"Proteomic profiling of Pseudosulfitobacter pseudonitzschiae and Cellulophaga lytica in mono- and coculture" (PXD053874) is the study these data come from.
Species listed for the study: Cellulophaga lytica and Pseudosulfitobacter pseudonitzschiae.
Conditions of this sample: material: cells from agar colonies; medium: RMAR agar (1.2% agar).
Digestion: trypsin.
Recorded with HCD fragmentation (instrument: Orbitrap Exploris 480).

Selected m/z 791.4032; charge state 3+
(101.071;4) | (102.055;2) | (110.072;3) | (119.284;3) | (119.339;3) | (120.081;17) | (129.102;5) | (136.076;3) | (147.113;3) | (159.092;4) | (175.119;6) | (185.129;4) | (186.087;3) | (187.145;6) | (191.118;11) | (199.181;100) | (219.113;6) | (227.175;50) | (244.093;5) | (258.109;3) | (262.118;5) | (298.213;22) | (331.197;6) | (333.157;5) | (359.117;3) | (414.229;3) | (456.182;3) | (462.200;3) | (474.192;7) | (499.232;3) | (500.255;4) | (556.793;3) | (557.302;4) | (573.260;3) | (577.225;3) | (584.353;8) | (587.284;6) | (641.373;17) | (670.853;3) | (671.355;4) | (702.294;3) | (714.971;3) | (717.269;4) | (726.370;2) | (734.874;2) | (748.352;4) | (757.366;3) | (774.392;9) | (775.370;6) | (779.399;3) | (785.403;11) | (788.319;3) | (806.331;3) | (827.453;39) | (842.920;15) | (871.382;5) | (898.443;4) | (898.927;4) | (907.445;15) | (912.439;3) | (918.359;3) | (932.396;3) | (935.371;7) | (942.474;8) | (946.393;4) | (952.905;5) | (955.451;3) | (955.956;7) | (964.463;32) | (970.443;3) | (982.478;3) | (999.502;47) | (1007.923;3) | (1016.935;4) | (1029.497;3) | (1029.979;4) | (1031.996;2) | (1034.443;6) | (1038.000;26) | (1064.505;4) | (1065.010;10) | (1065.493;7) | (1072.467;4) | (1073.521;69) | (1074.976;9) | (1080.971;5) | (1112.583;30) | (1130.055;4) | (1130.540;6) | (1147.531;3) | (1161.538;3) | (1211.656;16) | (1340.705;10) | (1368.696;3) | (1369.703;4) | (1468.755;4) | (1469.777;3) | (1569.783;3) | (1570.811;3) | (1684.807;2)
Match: LIAFNEDTQEVIGDWGPRPSK, probability 0.99
Modified residues: none | Chemical formula: C106H162N28O34 | Calculated monoisotopic mass: 2371.1808 Da | Cleavages seen: 18 of 20 | Source protein: Thioredoxin family protein (Celly_0898, F0RDI2) | Taxon: Cellulophaga lytica | Precursor neutral mass: 2371.188 Da
Fragment ions:
101.071: immonium Q
102.055: immonium E
120.081: immonium F
129.102: y1-H2O
147.113: y1
159.092: immonium W
185.129: IA internal
191.118: AF-CO internal
199.181: a2
219.113: AF internal
227.175: b2
244.093: NE internal
258.109: QE internal
262.118: FN internal
298.213: b3
331.197: y3
333.157: AFN internal
359.117: NED internal
414.229: y7^2
462.200: AFNE internal
500.255: y9^2
556.793: y10^2
584.353: y5
641.373: y6
670.853: y12^2
671.355: y12^2 13C
726.370: y13-NH3^2
734.874: y13^2
785.403: y14^2
827.453: y7
842.920: y15^2
898.443: y16-H2O^2
898.927: y16-NH3^2
907.445: y16^2
942.474: y8
955.451: y17-H2O^2
955.956: y17-NH3^2
964.463: y17^2
982.478: y9-NH3
999.502: y9
1029.497: y18-NH3^2
1038.000: y18^2
1064.505: y19-H2O^2
1065.010: y19-NH3^2
1073.521: y19^2
1112.583: y10
1130.055: y20^2
1161.538: b10
1211.656: y11
1340.705: y12
1468.755: y13
1569.783: y14
1684.807: y15